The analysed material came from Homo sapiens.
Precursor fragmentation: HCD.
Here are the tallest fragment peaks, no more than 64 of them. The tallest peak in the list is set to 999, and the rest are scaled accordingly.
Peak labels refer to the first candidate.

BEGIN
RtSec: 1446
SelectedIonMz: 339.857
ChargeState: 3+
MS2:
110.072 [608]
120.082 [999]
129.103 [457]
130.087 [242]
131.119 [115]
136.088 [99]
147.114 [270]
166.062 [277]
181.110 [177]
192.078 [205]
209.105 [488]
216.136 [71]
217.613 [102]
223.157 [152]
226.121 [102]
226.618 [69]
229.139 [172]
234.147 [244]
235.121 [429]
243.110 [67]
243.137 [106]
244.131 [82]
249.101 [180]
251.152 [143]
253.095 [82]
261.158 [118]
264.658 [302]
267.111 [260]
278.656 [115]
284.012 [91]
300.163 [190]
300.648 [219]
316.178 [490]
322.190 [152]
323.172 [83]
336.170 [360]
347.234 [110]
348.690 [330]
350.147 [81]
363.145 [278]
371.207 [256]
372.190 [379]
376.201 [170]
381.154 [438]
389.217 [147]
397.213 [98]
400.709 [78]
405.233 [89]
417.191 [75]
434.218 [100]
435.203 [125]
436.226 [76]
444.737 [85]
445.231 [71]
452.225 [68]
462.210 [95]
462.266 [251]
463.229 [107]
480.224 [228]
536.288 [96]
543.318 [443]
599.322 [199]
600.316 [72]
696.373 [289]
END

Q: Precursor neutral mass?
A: The m/z less the proton mass (1.00728), all multiplied by 3, is 1016.549 Da.

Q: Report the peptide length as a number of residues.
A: 9 amino acid residues.

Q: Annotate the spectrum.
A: 147.114 = y1, 234.147 = y2, 347.234 = y3, 599.322 = y5, 300.163 = y5^2+, 696.373 = y6, 348.690 = y6^2+, 405.233 = y7^2+, 316.178 = y8^3+, 209.105 = b2, 322.190 = b3, 278.656 = b5^2+, 336.170 = b6^2+, 436.226 = b8^2+, 129.103 = y1-H2O, 130.087 = y1-NH3, 216.136 = y2-H2O, 445.231 = y4-NH3, 181.110 = a2, 350.147 = int(PHD), 110.072 = imm H

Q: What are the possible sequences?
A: AHLPHDLSK, probability 0.99